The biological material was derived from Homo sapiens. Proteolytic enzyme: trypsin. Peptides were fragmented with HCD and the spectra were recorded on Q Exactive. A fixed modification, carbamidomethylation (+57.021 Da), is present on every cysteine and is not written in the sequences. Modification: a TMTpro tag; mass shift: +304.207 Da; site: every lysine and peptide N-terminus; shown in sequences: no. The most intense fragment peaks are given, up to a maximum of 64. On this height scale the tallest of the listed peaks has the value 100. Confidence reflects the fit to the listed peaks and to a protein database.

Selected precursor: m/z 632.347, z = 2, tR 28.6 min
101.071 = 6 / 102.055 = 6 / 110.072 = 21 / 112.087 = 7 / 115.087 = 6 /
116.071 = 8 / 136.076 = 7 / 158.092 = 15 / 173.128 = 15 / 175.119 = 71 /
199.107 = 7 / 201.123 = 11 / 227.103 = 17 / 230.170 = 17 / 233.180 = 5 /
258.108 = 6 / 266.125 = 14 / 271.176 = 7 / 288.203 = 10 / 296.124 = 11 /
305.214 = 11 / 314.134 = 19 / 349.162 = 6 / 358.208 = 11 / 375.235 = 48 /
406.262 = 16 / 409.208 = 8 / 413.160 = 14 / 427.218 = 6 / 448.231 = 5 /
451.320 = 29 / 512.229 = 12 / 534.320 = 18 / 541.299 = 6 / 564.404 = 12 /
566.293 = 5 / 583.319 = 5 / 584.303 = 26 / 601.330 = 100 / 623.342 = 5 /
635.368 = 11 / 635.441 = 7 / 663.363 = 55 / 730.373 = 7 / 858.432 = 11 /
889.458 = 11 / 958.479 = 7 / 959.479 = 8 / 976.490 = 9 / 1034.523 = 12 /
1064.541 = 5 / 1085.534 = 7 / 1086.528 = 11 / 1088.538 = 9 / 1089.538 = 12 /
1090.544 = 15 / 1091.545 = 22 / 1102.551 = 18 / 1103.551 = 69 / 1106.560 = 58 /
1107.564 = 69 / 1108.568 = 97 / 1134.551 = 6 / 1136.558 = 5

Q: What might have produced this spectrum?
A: {"TQEPESIR": 0.99}

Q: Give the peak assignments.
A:
y5	601.330
y1	175.119
b3	663.363
y3	375.235
y5-NH3	584.303
internal-PES	314.134
b2	534.320
b1	406.262
y1-NH3	158.092
internal-PES-H2O	296.124
a3	635.368
y7	858.432
cleaved tag	305.214
y3-NH3	358.208
b5	889.458
y2	288.203
b6	976.490
b6-H2O isotope	959.479
y2-NH3	271.176
b6-H2O	958.479
imm. R-NH3	112.087
y6	730.373
imm. Q	101.071
imm. E	102.055
internal-PESI	427.218
prec-H2O++	623.342
y5-H2O	583.319

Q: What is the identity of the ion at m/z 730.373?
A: m/z 730.373 is due to y6, that is, the last 6 residues (EPESIR), charge 1+.

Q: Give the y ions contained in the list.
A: y1, y2, y3, y5, y6 and y7.

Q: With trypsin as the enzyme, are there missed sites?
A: Missed sites: 0.